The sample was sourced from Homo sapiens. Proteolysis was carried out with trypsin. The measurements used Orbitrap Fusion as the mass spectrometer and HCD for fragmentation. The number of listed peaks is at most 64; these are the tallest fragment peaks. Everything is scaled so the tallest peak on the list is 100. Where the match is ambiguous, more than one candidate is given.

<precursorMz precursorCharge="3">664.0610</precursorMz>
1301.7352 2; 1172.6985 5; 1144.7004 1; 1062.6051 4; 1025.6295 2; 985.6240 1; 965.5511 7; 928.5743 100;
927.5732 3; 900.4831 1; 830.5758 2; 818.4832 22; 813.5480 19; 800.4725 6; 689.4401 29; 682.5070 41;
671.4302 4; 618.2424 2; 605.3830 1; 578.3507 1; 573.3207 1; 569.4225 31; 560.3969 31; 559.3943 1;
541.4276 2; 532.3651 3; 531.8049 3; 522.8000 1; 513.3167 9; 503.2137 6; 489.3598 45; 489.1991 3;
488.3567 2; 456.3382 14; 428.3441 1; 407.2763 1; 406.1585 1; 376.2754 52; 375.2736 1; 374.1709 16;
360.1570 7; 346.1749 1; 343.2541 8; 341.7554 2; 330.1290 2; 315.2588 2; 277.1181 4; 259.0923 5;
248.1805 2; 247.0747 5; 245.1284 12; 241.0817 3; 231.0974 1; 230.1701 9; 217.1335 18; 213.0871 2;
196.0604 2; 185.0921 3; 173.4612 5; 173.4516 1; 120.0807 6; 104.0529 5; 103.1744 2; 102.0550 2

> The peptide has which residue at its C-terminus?
Lysine, i.e. K.

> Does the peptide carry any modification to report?
Yes - a TMT 6/10/11-plex tag on the N-terminus and a TMT 6/10/11-plex tag on K13.

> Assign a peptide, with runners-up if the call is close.
[TMT6plex]-LIILMDPFEEALK[TMT6plex]
How sure: 99%
Other contenders: nothing close

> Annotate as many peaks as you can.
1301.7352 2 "b9"; 1172.6985 5 "b8"; 1144.7004 1 "a8"; 1062.6051 4 "y7"; 1025.6295 2 "b7"; 985.6240 1 "unknown"; 965.5511 7 "y6"; 928.5743 100 "b6";
927.5732 3 "unknown"; 900.4831 1 "unknown"; 830.5758 2 "unknown"; 818.4832 22 "y5"; 813.5480 19 "b5"; 800.4725 6 "y5-H2O"; 689.4401 29 "y4"; 682.5070 41 "b4";
671.4302 4 "y4-H2O"; 618.2424 2 "unknown"; 605.3830 1 "unknown"; 578.3507 1 "unknown"; 573.3207 1 "unknown"; 569.4225 31 "b3"; 560.3969 31 "y3"; 559.3943 1 "unknown";
541.4276 2 "a3"; 532.3651 3 "unknown"; 531.8049 3 "y7²⁺"; 522.8000 1 "y7-H2O²⁺"; 513.3167 9 "unknown"; 503.2137 6 "internal PFEE"; 489.3598 45 "y2"; 489.1991 3 "internal DPFE";
488.3567 2 "unknown"; 456.3382 14 "b2"; 428.3441 1 "a2"; 407.2763 1 "unknown"; 406.1585 1 "internal FEE"; 376.2754 52 "y1"; 375.2736 1 "unknown"; 374.1709 16 "internal PFE";
360.1570 7 "internal LMD"; 346.1749 1 "unknown"; 343.2541 8 "b1"; 341.7554 2 "unknown"; 330.1290 2 "internal EEA"; 315.2588 2 "a1"; 277.1181 4 "internal FE"; 259.0923 5 "internal EE";
248.1805 2 "unknown"; 247.0747 5 "internal MD"; 245.1284 12 "internal PF"; 241.0817 3 "internal EE-H2O"; 231.0974 1 "internal EE-CO"; 230.1701 9 "whole tag"; 217.1335 18 "internal PF-CO"; 213.0871 2 "internal DP";
196.0604 2 "unknown"; 185.0921 3 "internal DP-CO"; 173.4612 5 "unknown"; 173.4516 1 "unknown"; 120.0807 6 "Imm-F"; 104.0529 5 "Imm-M"; 103.1744 2 "unknown"; 102.0550 2 "Imm-E"

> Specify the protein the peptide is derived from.
Long-chain-fatty-acid--CoA ligase 6 (ACSL6, Q9UKU0), residues 223 to 235.